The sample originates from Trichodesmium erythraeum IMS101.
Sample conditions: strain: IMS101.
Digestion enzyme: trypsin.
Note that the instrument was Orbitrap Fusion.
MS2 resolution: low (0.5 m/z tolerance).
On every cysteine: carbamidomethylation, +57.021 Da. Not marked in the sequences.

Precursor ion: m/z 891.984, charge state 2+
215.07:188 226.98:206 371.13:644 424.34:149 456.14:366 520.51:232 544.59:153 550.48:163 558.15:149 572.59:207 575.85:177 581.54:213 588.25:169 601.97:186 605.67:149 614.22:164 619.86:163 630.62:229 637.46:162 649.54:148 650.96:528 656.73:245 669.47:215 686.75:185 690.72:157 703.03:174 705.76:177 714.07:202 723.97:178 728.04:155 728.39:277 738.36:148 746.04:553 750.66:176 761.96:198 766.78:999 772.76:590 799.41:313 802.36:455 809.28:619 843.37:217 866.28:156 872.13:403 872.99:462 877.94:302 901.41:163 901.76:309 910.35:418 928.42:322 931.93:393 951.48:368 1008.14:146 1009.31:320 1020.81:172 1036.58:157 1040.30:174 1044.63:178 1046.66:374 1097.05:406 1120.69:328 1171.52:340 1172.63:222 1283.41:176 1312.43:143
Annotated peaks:
215.07,a2
371.13,b3
614.22,y5
669.47,b6
728.39,y6
809.28,b8-H2O
843.37,y7
1171.52,y11
1172.63,y11 13C
Interpretation: LEQLQGASLDNPEIKK
Chance of being right: 90%
Chemical formula: C77H131N21O27
Monoisotopic mass: 1781.9523 Da
Cleavages seen: 6 of 15
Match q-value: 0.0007
Measured neutral mass: 1781.953 Da
Order taken from the database: L1-Q3, L4-Q5, A7-L9, P12-K16